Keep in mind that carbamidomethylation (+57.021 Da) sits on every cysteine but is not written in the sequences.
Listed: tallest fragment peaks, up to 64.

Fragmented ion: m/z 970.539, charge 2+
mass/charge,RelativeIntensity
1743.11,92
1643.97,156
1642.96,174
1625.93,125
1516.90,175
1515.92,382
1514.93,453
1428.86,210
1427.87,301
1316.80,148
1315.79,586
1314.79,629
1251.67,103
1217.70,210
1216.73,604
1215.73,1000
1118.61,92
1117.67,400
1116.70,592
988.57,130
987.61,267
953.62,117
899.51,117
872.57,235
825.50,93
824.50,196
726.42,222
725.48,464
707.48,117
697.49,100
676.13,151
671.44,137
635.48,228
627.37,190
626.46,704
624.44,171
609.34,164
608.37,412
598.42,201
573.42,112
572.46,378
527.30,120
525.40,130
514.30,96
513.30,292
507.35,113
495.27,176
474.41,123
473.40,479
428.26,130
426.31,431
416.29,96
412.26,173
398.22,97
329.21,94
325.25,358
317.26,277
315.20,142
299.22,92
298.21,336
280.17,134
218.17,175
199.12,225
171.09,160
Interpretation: TPVQSLVVEDNSVVGVVAK
How sure: very strong
Chemical formula: C85H146N22O29
Bond coverage: 15 of 18
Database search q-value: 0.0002
Measured neutral mass: 1939.063 Da
Explained peaks:
m/z 171.09: a2
m/z 199.12: b2
m/z 218.17: y2
m/z 280.17: b3-H2O
m/z 298.21: b3
m/z 317.26: y3
m/z 398.22: a4 or y4-H2O
m/z 416.29: y4
m/z 426.31: b4
m/z 473.40: y5
m/z 474.41: y5 13C
m/z 495.27: b5-H2O
m/z 513.30: b5
m/z 514.30: b5 13C
m/z 572.46: y6
m/z 573.42: y6 13C
m/z 598.42: a6
m/z 608.37: b6-H2O or y12^2
m/z 626.46: b6
m/z 627.37: b6 13C
m/z 671.44: y7
m/z 697.49: a7
m/z 707.48: b7-H2O
m/z 725.48: b7
m/z 726.42: b7 13C
m/z 824.50: b8
m/z 825.50: b8 13C
m/z 872.57: y9
m/z 953.62: b9
m/z 987.61: y10
m/z 988.57: y10 13C
m/z 1116.70: y11
m/z 1117.67: y11 13C
m/z 1215.73: y12
m/z 1216.73: y12 13C
m/z 1251.67: b12-H2O
m/z 1314.79: y13
m/z 1315.79: y13 13C
m/z 1427.87: y14
m/z 1428.86: y14 13C
m/z 1514.93: y15
m/z 1515.92: y15 13C
m/z 1625.93: y16-NH3
m/z 1642.96: y16
m/z 1643.97: y16 13C

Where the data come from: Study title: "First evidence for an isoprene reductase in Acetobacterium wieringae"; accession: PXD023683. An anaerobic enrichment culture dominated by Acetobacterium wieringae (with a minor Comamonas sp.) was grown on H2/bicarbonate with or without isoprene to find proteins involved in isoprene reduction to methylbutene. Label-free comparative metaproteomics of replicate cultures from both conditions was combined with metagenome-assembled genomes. Conditions of this sample: organism: enrichment culture (Acetobacterium wieringae and Comamonas sp.); material: cells; medium: H2/bicarbonate minimal medium; treatment: isoprene; time: 10 days. Proteins were digested with trypsin. The mass spectrometer used was Orbitrap Fusion Lumos, with HCD as the fragmentation method. Fragment m/z values are accurate only to about 0.5.